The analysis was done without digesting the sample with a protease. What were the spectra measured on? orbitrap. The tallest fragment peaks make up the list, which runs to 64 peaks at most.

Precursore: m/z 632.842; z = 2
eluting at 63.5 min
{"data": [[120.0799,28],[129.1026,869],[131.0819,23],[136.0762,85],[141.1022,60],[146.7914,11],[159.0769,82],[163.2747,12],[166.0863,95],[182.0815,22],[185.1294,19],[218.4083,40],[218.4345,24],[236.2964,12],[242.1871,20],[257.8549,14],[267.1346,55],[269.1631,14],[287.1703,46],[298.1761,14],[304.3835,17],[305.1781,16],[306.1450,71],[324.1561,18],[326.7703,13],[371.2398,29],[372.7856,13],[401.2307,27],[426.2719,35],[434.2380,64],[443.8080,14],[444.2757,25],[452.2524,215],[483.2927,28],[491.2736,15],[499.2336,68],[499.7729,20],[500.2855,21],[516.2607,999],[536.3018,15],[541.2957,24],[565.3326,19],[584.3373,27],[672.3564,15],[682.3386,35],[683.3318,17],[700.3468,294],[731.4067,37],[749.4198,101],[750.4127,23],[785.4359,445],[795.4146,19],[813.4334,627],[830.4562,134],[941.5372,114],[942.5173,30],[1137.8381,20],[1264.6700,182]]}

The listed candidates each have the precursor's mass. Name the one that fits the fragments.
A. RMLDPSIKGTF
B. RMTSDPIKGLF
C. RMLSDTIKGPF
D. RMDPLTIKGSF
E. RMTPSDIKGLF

A, namely RMLDPSIKGTF. Compare the matched b and y ions: 12 for A, 1 for B, 2 for C, 1 for D and 1 for E.

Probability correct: 0.99
What each peak is: 120.0799 = immonium F, 131.0819 = int. GT-CO, 159.0769 = int. GT, 166.0863 = y(1), 242.1871 = int. IK, 267.1346 = y(2), 269.1631 = int. KGT-H2O, 287.1703 = int. KGT, 298.1761 = int. PSI, 306.1450 = y(3)-H2O, 324.1561 = y(3), 401.2307 = b(3), 426.2719 = int. PSIK, 434.2380 = y(4)-H2O, 452.2524 = y(4), 483.2927 = int. PSIKG, 499.2336 = b(4)-NH3, 499.7729 = b(9)(2+), 516.2607 = b(4), 541.2957 = b(10)-H2O(2+), 565.3326 = y(5), 584.3373 = int. PSIKGT, 682.3386 = b(6)-H2O, 700.3468 = b(6), 731.4067 = y(7)-H2O, 749.4198 = y(7), 785.4359 = a(7), 795.4146 = b(7)-H2O, 813.4334 = b(7), 941.5372 = b(8), 1264.6700 = parent